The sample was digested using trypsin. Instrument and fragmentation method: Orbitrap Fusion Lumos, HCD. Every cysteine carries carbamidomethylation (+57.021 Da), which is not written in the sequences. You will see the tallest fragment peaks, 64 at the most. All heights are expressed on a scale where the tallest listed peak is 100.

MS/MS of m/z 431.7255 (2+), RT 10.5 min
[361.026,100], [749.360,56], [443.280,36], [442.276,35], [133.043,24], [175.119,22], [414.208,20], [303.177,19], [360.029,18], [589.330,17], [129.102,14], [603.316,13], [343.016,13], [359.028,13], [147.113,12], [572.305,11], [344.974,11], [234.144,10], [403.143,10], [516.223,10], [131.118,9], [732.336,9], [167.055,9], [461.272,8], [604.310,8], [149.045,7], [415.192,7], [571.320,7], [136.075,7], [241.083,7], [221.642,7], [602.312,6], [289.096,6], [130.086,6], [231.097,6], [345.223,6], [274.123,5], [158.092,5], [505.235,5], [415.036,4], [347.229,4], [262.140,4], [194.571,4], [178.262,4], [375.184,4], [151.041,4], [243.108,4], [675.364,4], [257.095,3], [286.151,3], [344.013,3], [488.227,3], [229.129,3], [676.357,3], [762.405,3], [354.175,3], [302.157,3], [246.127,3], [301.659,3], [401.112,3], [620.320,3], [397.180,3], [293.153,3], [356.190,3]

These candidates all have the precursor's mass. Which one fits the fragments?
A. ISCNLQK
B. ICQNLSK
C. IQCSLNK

Which one? B, ICQNLSK. Totals of matched b and y ions: 3 for A, 9 for B and 4 for C.

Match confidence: 0.99
Marked peaks:
129.102	y1-H2O+
130.086	y1-NH3+
133.043	imm C(cam)
147.113	y1+
234.144	y2+
246.127	a2+
274.123	b2+
347.229	y3+
356.190	internal-QNL
375.184	y6++
403.143	internal-CQN
461.272	y4+
488.227	a4+
516.223	b4+
571.320	y5-H2O+
572.305	y5-NH3+
589.330	y5+
732.336	y6-NH3+
749.360	y6+